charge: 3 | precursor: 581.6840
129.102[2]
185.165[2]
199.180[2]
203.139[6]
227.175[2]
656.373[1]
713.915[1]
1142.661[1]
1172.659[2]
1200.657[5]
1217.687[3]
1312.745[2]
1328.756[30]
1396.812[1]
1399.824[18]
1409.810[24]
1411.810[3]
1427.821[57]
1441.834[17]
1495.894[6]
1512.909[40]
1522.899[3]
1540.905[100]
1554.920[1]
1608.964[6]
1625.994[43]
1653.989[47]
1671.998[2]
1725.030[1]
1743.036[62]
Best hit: ARNFERNKAIKVIIA
Match probability: 0.90
Mods: none
Chemical formula: C78H135N25O20
Error: -0.8 ppm
Bonds covered: 6 of 14
Source protein: C-C chemokine receptor type 7 (CCR7, P32248)
Position in protein: 253-267
Taxon: Homo sapiens
Labelled peaks:
203.139  y2
1671.998  y14
1200.657  b10
1328.756  b11
1427.821  b12
1540.905  b13
1653.989  b14
656.373  b11-NH3++
1409.810  b12-H2O
1522.899  b13-H2O
1172.659  a10
1399.824  a12
1512.909  a13
1625.994  a14
1743.036  prec
199.180  int(II-CO)
227.175  int(II)

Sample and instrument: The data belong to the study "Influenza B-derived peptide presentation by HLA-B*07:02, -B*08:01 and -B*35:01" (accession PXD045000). Taxon: Homo sapiens. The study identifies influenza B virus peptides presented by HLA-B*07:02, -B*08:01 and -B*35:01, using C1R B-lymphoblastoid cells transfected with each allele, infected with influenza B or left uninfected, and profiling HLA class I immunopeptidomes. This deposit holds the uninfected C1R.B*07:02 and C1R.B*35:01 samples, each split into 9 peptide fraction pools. Sample details: strain: C1R.B*07:02; material: B-lymphoblastoid cells; genotype: transfected with HLA-B*07:02; treatment: uninfected; extract: HLA class I peptides immunopurified with W6/32 antibody; fraction: pool 7. The spectra come from peptides that were not subjected to protease digestion. Recorded on Q Exactive.